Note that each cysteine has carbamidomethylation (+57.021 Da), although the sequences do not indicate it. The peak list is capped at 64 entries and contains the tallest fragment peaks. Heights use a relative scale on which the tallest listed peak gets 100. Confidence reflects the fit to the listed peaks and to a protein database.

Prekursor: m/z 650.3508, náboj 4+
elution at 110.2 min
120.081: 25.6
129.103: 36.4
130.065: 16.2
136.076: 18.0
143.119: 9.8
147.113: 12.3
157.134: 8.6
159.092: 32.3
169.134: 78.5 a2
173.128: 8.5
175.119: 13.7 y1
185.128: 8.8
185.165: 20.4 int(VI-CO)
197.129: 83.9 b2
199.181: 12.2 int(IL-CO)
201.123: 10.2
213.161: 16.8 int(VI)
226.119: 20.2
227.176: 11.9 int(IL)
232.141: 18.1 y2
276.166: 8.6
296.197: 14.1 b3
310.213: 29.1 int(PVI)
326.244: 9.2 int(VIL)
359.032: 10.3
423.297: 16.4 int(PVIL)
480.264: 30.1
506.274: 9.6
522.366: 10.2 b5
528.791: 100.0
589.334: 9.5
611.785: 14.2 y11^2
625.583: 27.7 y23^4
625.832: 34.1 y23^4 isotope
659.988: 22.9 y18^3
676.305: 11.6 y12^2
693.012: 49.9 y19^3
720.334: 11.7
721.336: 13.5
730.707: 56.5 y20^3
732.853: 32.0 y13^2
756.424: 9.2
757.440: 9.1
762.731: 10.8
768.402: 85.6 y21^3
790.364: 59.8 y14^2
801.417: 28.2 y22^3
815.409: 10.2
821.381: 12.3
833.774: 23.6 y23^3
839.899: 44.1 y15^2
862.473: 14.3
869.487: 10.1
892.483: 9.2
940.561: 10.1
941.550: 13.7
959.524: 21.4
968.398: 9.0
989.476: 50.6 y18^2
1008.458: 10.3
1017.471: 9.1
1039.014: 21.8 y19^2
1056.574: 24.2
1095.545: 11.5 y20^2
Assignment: VPVILVGNKVDLESEREVSSSEGR (99%)
Elemental formula: C110H188N32O40
Calculated monoisotopic mass: 2597.3661 Da
Precursor mass error: +3.1 ppm
Protein: Ras-related protein Rap-2a (RAP2A, P10114)
Species: Homo sapiens
Residues the ladder does not order: G7-K9, S14-E22

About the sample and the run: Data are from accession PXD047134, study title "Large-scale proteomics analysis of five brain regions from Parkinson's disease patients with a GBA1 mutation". Material from Homo sapiens was analysed. Sample conditions: material: brain tissue; clinical group: idiopathic Parkinson's disease. The sample was digested using trypsin. Instrument: Q Exactive HF (fragmentation by HCD).